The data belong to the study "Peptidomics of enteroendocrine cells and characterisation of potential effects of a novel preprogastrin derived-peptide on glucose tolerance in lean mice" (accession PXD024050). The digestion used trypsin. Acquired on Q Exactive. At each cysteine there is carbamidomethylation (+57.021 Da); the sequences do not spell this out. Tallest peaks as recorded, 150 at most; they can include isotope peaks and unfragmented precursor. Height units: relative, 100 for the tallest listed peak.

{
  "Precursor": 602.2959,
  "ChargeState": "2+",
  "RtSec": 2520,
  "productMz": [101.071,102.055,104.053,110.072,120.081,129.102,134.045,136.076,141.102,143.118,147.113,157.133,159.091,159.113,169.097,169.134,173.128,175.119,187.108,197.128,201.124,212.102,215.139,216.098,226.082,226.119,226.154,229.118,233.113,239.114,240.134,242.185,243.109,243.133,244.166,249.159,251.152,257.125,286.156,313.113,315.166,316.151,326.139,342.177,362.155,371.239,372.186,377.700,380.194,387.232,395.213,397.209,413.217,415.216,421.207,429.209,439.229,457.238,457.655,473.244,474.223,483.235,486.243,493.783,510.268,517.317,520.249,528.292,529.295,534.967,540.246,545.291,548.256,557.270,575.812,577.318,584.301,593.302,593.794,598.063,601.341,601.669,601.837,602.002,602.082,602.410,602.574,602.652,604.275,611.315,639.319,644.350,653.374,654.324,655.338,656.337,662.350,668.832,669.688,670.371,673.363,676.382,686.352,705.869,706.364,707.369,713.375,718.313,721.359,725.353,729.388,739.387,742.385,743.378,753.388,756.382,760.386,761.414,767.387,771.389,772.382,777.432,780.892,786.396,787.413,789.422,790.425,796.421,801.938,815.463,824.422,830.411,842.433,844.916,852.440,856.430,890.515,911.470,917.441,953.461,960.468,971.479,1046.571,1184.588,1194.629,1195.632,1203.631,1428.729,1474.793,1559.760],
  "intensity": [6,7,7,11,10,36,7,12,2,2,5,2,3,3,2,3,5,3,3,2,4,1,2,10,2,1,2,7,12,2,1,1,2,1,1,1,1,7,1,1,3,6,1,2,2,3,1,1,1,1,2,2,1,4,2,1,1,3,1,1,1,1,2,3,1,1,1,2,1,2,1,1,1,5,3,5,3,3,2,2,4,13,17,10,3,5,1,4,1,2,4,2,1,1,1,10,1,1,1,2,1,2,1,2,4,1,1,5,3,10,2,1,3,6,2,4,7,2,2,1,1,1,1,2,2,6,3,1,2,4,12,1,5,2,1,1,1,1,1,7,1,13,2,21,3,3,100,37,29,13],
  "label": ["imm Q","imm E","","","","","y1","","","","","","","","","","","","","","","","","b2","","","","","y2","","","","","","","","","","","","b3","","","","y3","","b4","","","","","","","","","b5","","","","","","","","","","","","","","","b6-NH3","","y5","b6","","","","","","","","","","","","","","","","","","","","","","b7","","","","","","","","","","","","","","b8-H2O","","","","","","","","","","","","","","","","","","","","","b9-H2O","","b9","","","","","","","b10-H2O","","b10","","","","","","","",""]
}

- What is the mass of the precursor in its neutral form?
  (m/z − 1.00728) × 2 = 1202.577 Da.

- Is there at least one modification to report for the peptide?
  No, none to report.

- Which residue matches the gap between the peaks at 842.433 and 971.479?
  They sit 129.046 apart, and that matches glutamate (E) (residue mass 129.043).

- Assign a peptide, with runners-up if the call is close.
  SQVGGQVSVEVD
Match confidence: 99%
Other contenders: none